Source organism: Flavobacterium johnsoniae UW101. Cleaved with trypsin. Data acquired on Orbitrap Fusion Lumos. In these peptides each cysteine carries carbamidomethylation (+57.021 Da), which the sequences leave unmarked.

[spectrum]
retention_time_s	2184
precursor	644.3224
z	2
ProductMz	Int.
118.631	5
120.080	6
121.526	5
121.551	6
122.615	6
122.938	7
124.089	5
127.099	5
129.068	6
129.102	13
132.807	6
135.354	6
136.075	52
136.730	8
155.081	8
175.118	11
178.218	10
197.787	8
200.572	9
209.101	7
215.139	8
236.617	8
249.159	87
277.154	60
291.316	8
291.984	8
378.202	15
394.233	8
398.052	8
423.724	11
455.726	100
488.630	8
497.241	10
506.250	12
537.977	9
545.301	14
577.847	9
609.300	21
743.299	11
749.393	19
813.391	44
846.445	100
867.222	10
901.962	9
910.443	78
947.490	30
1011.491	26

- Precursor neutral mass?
  Mass (neutral) 1286.630 Da, computed as (m/z − 1.00728) × 2.

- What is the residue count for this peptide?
  Residues: 11.

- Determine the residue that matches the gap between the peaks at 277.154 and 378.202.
  The interval measures 101.048 and matches threonine (T), residue mass 101.048.

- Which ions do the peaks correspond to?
  - 175.118: y1
- 609.300: y5
- 813.391: y7
- 910.443: y8
- 455.726: y8^2+
- 1011.491: y9
- 506.250: y9^2+
- 277.154: b2
- 378.202: b3
- 545.301: y5-64
- 749.393: y7-64
- 846.445: y8-64
- 423.724: y8-64^2+
- 947.490: y9-64
- 497.241: y9-18^2+
- 249.159: a2
- 155.081: internal PG
- 215.139: internal LT
- 120.080: immonium F
- 136.075: immonium Y

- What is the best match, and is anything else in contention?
  1) YLTPGFSM(ox)SLR 99%

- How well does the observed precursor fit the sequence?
  The error is -2.1 ppm relative to the theoretical m/z of 644.3237.

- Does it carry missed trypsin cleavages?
  No site was missed.